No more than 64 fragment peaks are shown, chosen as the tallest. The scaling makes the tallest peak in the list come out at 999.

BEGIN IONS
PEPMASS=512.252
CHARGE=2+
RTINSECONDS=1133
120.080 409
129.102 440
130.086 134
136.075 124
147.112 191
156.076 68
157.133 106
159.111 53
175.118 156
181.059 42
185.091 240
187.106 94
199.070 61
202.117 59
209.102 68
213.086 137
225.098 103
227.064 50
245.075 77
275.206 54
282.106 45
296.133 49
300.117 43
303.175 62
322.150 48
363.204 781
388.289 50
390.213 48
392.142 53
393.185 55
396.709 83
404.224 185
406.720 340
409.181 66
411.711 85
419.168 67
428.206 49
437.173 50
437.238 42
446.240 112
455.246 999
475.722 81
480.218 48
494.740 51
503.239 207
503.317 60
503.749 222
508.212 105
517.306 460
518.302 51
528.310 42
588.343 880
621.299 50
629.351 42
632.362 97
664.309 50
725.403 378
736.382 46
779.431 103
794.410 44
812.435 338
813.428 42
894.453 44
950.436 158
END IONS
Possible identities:
- EDFEDLKK | 99%
Calculated mass: 1022.4920 Da
Bond coverage: 7 of 7
Taxon: Caenorhabditis elegans
Residues the ladder does not order: none
Marked peaks: 120.080 is immonium F, 129.102 is y1-H2O, 130.086 is y1-NH3, 147.112 is y1, 227.064 is b2-H2O, 245.075 is b2, 275.206 is y2, 388.289 is y3, 390.213 is y6^2, 392.142 is b3, 503.239 is precursor-H2O^2, 503.317 is y4, 632.362 is y5, 779.431 is y6, 894.453 is y7

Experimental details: The origin of the sample is Caenorhabditis elegans. Immunoprecipitation-mass spectrometry was used to identify protein components of PGL granules in heat-stressed Caenorhabditis elegans embryos. GFP::PGL-3 was pulled down with GFP-Trap beads from extracts of embryos grown at 26 °C and compared with a GFP-only control pull-down. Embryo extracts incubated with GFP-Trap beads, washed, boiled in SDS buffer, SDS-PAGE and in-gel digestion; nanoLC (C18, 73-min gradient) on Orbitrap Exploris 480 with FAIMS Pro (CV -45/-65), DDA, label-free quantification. Sample details: material: embryos; treatment: heat stress (26 °C); extract: GFP-Trap immunoprecipitation. Protein digestion was performed with trypsin. Precursors were fragmented using HCD; instrument: Orbitrap Exploris 480.